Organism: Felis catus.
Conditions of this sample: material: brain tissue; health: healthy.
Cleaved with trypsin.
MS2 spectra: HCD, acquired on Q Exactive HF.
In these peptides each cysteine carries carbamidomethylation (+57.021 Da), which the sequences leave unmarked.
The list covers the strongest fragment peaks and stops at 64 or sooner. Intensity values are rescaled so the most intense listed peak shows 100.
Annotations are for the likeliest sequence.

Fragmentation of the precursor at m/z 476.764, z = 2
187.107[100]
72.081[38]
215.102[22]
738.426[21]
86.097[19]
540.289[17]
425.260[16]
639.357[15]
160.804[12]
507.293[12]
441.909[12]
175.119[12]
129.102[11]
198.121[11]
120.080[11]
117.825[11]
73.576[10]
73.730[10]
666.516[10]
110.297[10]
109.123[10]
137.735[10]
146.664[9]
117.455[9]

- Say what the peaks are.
  175.119 y1, 425.260 y3, 540.289 y4, 639.357 y5, 738.426 y6, 215.102 b2, 187.107 a2, 72.081 immonium V, 86.097 immonium L/I

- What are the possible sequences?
  DVVVDIHR (prob. 99%)

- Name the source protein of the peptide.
  Nuclear migration protein nudC (NUDC, A0ABI8A7A7), residues 198 to 205.

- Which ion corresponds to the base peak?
  The peak at m/z 187.107 comes from a2, that is, the first 2 residues (DV), charge 1+, minus CO.

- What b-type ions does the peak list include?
  b2.

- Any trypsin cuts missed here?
  There are none.